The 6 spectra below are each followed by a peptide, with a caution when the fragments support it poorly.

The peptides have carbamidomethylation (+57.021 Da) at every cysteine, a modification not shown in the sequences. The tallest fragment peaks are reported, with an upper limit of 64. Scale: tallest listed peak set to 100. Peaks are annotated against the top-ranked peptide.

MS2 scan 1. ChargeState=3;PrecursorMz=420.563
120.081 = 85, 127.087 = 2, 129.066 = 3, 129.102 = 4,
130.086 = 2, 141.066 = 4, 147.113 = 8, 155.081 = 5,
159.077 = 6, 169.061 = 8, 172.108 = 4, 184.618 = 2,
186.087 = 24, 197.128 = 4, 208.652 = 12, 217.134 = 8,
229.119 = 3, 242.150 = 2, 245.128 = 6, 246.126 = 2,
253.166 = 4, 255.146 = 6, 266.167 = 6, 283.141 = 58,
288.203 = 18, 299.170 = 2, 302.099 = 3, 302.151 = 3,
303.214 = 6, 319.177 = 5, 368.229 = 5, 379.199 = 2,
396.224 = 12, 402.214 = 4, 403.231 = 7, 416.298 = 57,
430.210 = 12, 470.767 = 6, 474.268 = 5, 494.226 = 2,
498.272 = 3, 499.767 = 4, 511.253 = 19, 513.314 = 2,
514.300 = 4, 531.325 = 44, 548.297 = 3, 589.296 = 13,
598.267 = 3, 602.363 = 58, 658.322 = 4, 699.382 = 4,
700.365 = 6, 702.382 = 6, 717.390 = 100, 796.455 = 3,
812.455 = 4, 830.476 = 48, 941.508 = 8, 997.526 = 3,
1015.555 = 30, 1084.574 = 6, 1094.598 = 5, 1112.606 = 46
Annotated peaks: -
Proposed peptide: no peptide assigned

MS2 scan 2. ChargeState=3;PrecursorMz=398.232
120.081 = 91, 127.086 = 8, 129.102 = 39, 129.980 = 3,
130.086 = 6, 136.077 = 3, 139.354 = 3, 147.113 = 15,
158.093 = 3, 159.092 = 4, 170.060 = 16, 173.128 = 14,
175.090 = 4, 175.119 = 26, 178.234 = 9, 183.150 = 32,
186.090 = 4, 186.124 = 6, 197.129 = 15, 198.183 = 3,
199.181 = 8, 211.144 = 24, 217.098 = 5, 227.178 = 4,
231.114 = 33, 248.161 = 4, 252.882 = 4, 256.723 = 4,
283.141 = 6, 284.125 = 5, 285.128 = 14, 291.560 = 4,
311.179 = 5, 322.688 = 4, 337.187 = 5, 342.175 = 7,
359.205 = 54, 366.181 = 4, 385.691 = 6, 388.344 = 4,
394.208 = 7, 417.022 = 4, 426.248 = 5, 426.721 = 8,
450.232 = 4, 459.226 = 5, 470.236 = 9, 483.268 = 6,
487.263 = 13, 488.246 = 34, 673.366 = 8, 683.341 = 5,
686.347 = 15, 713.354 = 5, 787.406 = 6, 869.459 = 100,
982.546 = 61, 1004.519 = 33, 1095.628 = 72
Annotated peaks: -
Proposed peptide: no reliable match

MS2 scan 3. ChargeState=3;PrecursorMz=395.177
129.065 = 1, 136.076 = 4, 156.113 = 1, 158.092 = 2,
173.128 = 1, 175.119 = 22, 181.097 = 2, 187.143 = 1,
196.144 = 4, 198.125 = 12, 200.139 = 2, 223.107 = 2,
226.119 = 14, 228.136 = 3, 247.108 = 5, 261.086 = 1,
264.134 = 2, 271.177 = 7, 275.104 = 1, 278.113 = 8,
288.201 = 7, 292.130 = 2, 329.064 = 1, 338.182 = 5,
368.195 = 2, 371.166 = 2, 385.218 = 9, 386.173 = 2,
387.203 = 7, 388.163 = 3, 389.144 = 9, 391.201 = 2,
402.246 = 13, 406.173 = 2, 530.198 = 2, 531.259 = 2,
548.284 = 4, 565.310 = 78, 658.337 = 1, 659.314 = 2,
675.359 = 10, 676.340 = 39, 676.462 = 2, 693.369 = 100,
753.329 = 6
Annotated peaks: -
Proposed peptide: unidentified

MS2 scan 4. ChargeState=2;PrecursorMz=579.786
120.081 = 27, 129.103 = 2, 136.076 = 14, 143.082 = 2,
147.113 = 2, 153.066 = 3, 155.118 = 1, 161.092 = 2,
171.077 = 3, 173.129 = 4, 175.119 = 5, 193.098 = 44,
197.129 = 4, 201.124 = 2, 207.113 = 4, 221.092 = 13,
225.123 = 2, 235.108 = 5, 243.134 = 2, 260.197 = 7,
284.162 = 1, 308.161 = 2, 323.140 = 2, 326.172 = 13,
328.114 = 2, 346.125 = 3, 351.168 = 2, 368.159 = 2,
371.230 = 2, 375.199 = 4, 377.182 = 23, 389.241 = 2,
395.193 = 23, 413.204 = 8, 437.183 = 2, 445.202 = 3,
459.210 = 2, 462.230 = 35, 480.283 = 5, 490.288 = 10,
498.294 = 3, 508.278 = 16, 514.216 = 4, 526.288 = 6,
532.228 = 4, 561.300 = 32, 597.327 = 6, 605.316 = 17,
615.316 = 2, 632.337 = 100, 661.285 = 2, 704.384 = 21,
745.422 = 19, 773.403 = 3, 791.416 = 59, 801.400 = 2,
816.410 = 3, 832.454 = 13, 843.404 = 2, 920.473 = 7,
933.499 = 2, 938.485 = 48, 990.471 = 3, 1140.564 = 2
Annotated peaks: 147.113 y1+, 260.197 y2+, 389.241 y3+, 490.288 y4+, 605.316 y5+, 704.384 y6+, 791.416 y7+, 938.485 y8+, 221.092 b2+, 368.159 b3+, 129.103 y1-H2O+, 371.230 y3-H2O+, 773.403 y7-H2O+, 920.473 y8-H2O+, 437.183 b4-H2O+, 193.098 a2+, 207.113 internal-FS-CO, 225.123 internal-EL-H2O, 235.108 internal-FS, 243.134 internal-EL, 328.114 internal-DTE-H2O, 346.125 internal-DTE, 459.210 internal-DTEL, 120.081 immonium F, 136.076 immonium Y
Proposed peptide: GYFSVDTELK
Est. probability: 99%

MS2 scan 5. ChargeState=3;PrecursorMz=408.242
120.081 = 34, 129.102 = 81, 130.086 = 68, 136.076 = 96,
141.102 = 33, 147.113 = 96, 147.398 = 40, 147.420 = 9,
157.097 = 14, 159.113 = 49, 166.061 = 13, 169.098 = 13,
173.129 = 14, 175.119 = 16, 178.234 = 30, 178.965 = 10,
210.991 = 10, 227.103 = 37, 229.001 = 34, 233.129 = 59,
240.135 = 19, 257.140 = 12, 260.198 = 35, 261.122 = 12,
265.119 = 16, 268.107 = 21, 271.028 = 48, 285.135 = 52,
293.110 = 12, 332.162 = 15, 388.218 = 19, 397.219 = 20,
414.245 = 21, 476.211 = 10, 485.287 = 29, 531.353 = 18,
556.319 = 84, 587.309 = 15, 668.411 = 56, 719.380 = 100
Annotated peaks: -
Proposed peptide: unassigned

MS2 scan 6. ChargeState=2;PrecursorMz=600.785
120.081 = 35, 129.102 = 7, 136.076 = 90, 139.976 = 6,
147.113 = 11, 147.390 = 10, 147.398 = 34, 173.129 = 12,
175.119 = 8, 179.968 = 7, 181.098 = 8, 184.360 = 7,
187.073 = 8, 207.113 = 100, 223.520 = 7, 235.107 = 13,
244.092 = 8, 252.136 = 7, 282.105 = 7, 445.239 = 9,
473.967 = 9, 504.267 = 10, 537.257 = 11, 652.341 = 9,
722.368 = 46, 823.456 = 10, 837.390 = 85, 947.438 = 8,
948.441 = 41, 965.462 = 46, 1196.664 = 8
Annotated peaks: -
Proposed peptide: unknown

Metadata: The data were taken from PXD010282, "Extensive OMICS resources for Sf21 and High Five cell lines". Species in the dataset: Spodoptera frugiperda and Trichoplusia ni. Proteins were cut into peptides with trypsin. The peak lists were processed by MaxQuant, which moves fragments of known charge to their 1+ m/z.